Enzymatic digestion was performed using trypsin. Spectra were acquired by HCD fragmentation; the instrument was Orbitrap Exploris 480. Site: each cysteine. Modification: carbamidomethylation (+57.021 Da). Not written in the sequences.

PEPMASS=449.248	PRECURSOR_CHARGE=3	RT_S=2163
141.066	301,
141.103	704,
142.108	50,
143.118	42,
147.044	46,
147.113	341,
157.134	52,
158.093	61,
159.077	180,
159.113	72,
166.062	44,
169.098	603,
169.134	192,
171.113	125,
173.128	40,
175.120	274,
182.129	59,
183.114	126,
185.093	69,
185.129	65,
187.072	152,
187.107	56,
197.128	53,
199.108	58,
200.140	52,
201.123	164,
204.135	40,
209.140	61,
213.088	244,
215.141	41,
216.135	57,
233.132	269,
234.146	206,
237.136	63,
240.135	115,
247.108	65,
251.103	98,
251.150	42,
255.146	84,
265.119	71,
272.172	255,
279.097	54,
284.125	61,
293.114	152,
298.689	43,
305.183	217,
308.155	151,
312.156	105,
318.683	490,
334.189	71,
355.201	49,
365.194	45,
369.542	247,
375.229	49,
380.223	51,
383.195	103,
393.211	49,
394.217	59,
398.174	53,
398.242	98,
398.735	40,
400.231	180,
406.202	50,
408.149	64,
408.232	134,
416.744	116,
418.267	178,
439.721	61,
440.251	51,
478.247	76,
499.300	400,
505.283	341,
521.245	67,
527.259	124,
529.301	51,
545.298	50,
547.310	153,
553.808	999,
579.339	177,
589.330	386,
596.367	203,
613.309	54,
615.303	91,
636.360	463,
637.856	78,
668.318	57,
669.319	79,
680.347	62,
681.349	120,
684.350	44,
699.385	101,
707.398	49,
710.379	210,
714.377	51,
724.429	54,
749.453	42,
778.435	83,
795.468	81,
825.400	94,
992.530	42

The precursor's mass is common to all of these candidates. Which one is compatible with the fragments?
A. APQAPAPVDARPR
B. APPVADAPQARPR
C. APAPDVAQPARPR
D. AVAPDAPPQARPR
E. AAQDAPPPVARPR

C fits best. The number of matched b and y ions is 6 for A, 8 for B, 12 for C, 6 for D and 4 for E.

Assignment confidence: 0.99
Assigned peaks: 141.10 a2, 142.11 a2 13C, 158.09 y1-NH3, 169.10 b2, 175.12 y1, 240.14 b3, 255.15 y2-NH3, 272.17 y2, 284.13 APD internal, 298.69 y5++, 312.16 PDV internal, 369.54 y10+++, 383.20 APDV internal, 505.28 y9++, 545.30 y10-NH3++, 553.81 y10++, 579.34 y5-NH3, 589.33 y11++, 596.37 y5, 637.86 y12++, 707.40 y6-NH3, 724.43 y6, 778.44 y7-NH3, 795.47 y7, 992.53 y9-NH3